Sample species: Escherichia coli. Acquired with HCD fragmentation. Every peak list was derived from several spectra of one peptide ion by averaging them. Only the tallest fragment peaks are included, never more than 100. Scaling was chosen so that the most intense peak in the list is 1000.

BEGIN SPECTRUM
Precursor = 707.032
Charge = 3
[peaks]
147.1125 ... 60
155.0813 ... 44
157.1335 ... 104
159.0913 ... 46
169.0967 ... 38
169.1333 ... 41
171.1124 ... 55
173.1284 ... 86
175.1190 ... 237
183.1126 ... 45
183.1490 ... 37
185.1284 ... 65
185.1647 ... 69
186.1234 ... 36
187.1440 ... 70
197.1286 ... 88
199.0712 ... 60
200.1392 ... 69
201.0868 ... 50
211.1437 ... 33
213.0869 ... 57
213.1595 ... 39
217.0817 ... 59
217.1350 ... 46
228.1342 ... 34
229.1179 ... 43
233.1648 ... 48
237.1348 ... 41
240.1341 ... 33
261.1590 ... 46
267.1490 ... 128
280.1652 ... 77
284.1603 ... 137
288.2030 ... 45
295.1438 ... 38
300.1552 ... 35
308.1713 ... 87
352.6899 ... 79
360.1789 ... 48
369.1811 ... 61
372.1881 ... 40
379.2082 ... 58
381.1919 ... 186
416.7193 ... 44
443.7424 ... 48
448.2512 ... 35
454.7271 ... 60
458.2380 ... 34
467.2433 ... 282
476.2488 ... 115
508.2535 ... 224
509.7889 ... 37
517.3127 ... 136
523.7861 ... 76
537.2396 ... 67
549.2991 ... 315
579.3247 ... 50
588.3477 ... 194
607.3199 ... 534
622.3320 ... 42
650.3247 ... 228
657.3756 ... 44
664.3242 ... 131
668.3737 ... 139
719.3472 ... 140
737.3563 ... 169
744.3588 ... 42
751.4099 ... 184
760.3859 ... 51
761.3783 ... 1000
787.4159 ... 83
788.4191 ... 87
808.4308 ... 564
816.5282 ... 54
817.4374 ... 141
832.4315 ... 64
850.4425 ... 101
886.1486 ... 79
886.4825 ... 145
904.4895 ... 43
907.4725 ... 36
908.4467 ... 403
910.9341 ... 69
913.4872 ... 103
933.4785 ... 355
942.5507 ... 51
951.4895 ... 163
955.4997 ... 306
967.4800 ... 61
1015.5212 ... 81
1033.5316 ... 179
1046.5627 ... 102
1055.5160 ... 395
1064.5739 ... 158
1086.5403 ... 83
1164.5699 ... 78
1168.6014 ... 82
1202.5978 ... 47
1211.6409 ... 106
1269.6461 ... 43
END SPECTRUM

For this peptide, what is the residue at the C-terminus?
Residue: arginine (R).

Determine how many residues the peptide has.
It has 19 residues.

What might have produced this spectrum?
- HVDQGLSLTLFFPDTATTR: 99%

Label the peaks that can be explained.
171.1124: internal GL, 175.1190: y(1), 199.0712: internal DT-18, 213.0869: internal PD, 217.0817: internal DT, 233.1648: internal LF-28, 237.1348: b(2), 261.1590: internal LF, 267.1490: internal FF-28, 295.1438: internal FF, 369.1811: b(7)(2+), 372.1881: y(7)-18(2+), 381.1919: y(7)(2+), 416.7193: b(8)-18(2+), 448.2512: y(4), 454.7271: y(8)(2+), 467.2433: b(9)-18(2+), 476.2488: b(9)(2+), 523.7861: b(10)-18(2+), 537.2396: b(5), 549.2991: y(5), 622.3320: a(6), 650.3247: b(6), 664.3242: y(6), 719.3472: b(7)-18, 737.3563: b(7), 744.3588: y(7)-17, 761.3783: y(7), 832.4315: b(8)-18, 850.4425: b(8), 908.4467: y(8), 933.4785: b(9)-18, 951.4895: b(9), 1046.5627: b(10)-18, 1055.5160: y(9), 1064.5739: b(10), 1168.6014: y(10), 1211.6409: b(11), 1269.6461: y(11)

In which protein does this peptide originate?
Ribonucleoside-diphosphate reductase 2 subunit alpha (nrdE, P39452), residues 656 to 674.

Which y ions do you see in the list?
y1, y4, y5, y6, y7, y8, y9, y10 and y11.

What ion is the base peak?
m/z 761.3783 is assigned as y(7), that is, the last 7 residues (PDTATTR), charge 1+.

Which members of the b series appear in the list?
b2, b5, b6, b7, b8, b9, b10 and b11.